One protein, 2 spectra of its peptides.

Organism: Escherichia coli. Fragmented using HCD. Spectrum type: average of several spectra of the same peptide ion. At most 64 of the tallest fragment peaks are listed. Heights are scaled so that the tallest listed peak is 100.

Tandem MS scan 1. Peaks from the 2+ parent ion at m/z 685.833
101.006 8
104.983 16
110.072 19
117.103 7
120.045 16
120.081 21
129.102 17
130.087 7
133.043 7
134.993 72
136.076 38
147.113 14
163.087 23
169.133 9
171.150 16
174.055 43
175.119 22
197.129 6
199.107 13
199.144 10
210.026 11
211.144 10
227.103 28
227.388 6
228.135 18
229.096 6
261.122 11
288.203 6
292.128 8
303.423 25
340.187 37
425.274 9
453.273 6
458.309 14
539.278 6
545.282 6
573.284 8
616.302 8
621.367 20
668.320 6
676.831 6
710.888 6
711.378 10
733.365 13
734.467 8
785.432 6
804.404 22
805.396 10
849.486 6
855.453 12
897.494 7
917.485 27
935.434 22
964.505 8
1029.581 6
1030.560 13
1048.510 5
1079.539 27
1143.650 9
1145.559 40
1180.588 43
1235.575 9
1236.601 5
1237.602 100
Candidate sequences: {"W[Trp->Kynurenin]TDDDLYGIIR": 0.99}
Explained peaks: 175.119 y1; 288.203 y2; 458.309 y4; 621.367 y5; 734.467 y6; 849.486 y7; 964.505 y8; 1079.539 y9; 1180.588 y10; 292.128 b2; 163.087 a1; 676.831 parent-H2O++; 136.076 Y immonium

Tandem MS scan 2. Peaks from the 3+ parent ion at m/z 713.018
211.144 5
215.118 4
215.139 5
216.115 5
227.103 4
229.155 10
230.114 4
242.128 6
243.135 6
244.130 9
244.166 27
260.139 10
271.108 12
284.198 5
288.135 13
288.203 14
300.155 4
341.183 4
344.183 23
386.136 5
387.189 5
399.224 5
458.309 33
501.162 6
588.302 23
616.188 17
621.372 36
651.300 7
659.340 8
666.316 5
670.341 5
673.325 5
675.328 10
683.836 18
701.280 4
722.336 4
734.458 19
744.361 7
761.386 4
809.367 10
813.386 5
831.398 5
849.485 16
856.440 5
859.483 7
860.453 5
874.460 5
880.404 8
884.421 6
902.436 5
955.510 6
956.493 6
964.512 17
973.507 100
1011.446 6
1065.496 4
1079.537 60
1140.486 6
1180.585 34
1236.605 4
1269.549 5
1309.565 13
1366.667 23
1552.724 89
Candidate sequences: {"EPGM[Oxidation]LARWTDDDLYGIIR": 0.95}
Explained peaks: 288.203 y2; 458.309 y4; 621.372 y5; 734.458 y6; 849.485 y7; 964.512 y8; 1079.537 y9; 1180.585 y10; 1366.667 y11; 683.836 y11++; 227.103 b2; 675.328 y11-NH3++; 284.198 internal-GII

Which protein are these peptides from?
Isoleucine--tRNA ligase (ileS, P00956).

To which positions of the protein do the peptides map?
EPGMLARWTDDDLYGIIR (25-42), WTDDDLYGIIR (32-42).

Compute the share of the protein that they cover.
The covered part amounts to 18 of 938 residues (2%).